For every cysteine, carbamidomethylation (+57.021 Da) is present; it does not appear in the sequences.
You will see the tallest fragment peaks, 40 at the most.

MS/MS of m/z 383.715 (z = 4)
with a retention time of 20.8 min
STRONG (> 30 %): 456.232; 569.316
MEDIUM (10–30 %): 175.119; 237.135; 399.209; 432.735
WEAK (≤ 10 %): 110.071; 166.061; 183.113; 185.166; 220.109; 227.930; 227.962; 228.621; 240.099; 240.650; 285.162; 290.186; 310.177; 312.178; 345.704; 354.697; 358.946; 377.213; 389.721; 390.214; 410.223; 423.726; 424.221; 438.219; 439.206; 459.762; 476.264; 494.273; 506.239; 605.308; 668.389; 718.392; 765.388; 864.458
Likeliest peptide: VHKEIEQVIGSHR, 0.99
Explained intensity: 75%; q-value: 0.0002; Precursor neutral mass: 1530.831 Da; Order not fixed by the main ion series: K3-E4, I5-Q7
Peak identities: y1+ (175.119); y2+ (312.178); y3+ (399.209); y4+ (456.232); y4++ (228.621); y5+ (569.316); y5++ (285.162); y6+ (668.389); y12++++ (358.946); b2+ (237.135); b4+ (494.273); b7+ (864.458); b7++ (432.735); y4-H2O+ (438.219); y4-NH3+ (439.206); y4-NH3++ (220.109); y7-H2O++ (389.721); y7-NH3++ (390.214); b4-H2O+ (476.264); b6-H2O+ (718.392); b7-H2O++ (423.726); b7-NH3++ (424.221); imm(H) (110.071)

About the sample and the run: The study covers Mus musculus and Heterocephalus glaber. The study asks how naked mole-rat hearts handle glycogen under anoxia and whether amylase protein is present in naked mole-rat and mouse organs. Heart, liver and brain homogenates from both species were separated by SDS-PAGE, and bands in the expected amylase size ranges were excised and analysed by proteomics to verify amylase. The sample: extract: in-gel tryptic digest. Proteins were digested with trypsin. Mass spectrometer Orbitrap Exploris 480, fragmentation HCD.